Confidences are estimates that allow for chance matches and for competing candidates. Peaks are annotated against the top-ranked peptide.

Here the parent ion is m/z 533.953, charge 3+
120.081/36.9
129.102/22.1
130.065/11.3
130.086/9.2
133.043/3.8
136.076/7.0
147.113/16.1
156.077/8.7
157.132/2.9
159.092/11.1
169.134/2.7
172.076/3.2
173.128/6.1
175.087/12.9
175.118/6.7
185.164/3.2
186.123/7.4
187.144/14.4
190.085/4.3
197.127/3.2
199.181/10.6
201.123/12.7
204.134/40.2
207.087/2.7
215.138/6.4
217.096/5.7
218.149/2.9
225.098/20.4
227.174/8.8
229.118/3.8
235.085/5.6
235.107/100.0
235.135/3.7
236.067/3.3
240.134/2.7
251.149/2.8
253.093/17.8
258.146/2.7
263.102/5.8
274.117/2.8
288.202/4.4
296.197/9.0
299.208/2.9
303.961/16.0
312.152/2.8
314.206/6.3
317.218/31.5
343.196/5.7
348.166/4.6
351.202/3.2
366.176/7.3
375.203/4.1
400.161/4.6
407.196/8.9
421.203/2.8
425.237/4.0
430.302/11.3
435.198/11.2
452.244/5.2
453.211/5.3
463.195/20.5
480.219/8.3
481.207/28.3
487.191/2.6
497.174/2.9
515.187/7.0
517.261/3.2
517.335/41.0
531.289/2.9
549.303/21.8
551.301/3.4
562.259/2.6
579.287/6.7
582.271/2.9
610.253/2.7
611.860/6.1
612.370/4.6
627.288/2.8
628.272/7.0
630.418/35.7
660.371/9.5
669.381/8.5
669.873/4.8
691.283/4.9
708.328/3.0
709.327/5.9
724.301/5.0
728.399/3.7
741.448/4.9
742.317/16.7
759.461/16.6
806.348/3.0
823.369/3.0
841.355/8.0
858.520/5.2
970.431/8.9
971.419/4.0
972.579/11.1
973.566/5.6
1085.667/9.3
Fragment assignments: 147.113 -> y1, 204.134 -> y2, 317.218 -> y3, 430.302 -> y4, 517.335 -> y5, 630.418 -> y6, 759.461 -> y7, 858.520 -> y8, 972.579 -> y9, 1085.667 -> y10, 611.860 -> y11²⁺, 669.381 -> y12²⁺, 263.102 -> b2, 515.187 -> b4, 628.272 -> b5, 742.317 -> b6, 970.431 -> b8, 129.102 -> y1-H2O, 130.086 -> y1-NH3, 186.123 -> y2-H2O, 299.208 -> y3-H2O, 741.448 -> y7-H2O, 660.371 -> y12-H2O²⁺, 497.174 -> b4-H2O, 610.253 -> b5-H2O, 724.301 -> b6-H2O, 823.369 -> b7-H2O, 235.107 -> a2, 487.191 -> a4, 173.128 -> int LS-CO, 199.181 -> int LL-CO, 201.123 -> int LS, 225.098 -> int N(+0.98)H-CO, 227.174 -> int LL, 229.118 -> int VE, 251.149 -> int HI, 253.093 -> int N(+0.98)H, 296.197 -> int LSL-H2O, 314.206 -> int LSL, 366.176 -> int N(+0.98)HI, 400.161 -> int FN(+0.98)H, 480.219 -> int N(+0.98)HIN, 120.081 -> F immonium
Match: DFN(+0.98)HINVELSLLGK
Probability: 0.99
Modifications: deamidation on N3
Formula: C72H114N18O23
Calculated monoisotopic mass: 1598.8304 Da
Bond coverage: 12 of 13
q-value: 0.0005
Observed mass: 1598.837 Da
Residues the ladder does not order: D1-F2

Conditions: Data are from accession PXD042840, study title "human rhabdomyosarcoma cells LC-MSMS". Sample from Homo sapiens. Sample details: strain: RD cell line; EV-A71 strain H; material: cells; medium: DMEM with 2% FBS; treatment: EV-A71 infection + vehicle (PBS); dose: MOI 0.01; time: 24 h. The enzyme used for digestion was trypsin. Instrument = Q Exactive HF; fragmentation = HCD.